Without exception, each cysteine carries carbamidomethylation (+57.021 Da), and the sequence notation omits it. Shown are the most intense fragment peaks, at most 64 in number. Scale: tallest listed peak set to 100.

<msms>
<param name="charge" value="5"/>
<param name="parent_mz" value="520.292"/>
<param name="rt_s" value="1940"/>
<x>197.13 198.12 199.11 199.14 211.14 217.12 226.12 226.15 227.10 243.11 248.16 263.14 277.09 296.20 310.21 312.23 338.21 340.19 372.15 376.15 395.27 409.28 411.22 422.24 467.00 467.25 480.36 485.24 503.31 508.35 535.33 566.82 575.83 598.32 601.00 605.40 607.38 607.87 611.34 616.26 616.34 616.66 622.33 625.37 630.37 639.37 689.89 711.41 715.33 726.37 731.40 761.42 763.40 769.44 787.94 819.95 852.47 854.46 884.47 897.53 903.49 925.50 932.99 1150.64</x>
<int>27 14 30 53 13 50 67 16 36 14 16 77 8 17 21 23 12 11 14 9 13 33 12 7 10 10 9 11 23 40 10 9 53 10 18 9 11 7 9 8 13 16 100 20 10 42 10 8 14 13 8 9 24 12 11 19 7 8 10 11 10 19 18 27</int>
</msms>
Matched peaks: 248.16 [y(2) +TK] | 411.22 [y(3) +Y] | 611.34 [y(5) +TV] | 726.37 [y(6) +D] | 854.46 [y(7) +K] | 925.50 [y(8) +A] | 1150.64 [y(10) +PK] | 575.83 [y(10)++] | 625.37 [y(11)++ +V] | 689.89 [y(12)++ +E] | 763.40 [y(13)++ +M(ox)] | 819.95 [y(14)++ +I] | 884.47 [y(15)++ +E] | 932.99 [y(16)++ +P] | 622.33 [y(16)+++] | 199.14 [b(2) +VV] | 312.23 [b(3) +L] | 409.28 [b(4) +P] | 508.35 [b(5) +V] | 605.40 [b(6) +P] | 566.82 [y(10)-H2O++] | 731.40 [y(13)-CH4SO++] | 787.94 [y(14)-CH4SO++] | 852.47 [y(15)-CH4SO++] | 480.36 [a(5)] | 197.13 [int(PV)] | 198.12 [int(PQ-CO)] | 199.11 [int(PE-CO)] | 211.14 [int(LP)] | 226.12 [int(PQ)] | 226.15 [int(PK)] | 227.10 [int(PE)] | 263.14 [int(VY)] | 277.09 [int(M(ox)E)] | 310.21 [int(VLP)] | 340.19 [int(PEI)] | 376.15 [int(M(ox)EV)] | 422.24 [int(PVPQ)] | 715.33 [int(PEIM(ox)EV)]
Proposed sequence: VVLPVPQPEIM(ox)EVPKAKDTVYTK
Assignment confidence: very strong
Modified residues: oxidation on M11 | Elemental formula: C119H197N27O35S | Share of listed intensity explained: 71% | Protein: Beta-casein (CSN2, P05814) | Residues: 89-111 | Observed mass: 2596.424 Da | Residues the ladder does not order: P14-K15, T19-V20, T22-K23

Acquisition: Organism of origin: Homo sapiens. Sample details: material: breast milk. The spectra were recorded with HCD fragmentation.